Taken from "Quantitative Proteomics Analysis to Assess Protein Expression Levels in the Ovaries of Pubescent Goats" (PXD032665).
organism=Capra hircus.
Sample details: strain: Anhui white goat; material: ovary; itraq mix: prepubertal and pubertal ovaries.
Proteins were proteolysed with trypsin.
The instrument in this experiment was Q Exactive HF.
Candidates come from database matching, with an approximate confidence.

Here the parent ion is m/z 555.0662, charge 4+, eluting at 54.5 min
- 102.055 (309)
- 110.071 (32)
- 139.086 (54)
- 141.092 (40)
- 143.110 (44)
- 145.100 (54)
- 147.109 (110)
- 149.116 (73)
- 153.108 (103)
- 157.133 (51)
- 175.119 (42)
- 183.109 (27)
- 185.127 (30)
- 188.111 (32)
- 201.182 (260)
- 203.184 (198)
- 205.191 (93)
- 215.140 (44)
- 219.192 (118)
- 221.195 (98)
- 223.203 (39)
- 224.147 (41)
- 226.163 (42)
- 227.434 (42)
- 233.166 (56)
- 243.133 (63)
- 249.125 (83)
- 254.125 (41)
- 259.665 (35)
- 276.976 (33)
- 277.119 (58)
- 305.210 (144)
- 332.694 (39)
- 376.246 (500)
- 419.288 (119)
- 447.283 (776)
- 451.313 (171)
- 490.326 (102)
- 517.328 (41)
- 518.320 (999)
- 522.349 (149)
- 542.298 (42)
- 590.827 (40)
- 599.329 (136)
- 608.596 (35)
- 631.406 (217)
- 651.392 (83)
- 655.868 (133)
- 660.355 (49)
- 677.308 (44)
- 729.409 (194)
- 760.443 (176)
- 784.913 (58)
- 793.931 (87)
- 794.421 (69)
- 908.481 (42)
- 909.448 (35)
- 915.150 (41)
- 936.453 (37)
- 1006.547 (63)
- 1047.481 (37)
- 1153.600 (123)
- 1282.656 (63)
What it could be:
1. [+304.2054]-AAALEFLNRFEEAK[+304.2054]: 99%
Elemental formula: C87[13C]14H161N25[15N]2O28; Calculated mass: 2216.2415 Da; Error: -2.6 ppm; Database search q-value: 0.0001; Precursor neutral mass: 2216.236 Da
Fragment ions: b3 = 518.320; b2 = 447.283; b1 = 376.246; imm E = 102.055; b4 = 631.406; y9 2+ = 729.409; b5 = 760.443; y1 = 451.313; y2 = 522.349; tag ion = 305.210; y7 2+ = 599.329; y8 2+ = 655.868; a2 = 419.288; a3 = 490.326; y10 2+ = 793.931; y3 = 651.392; internal LE = 243.133; y10-H2O 2+ = 784.913; internal AL-CO = 157.133; y6 2+ = 542.298; y1 2+ = 226.163; internal AL = 185.127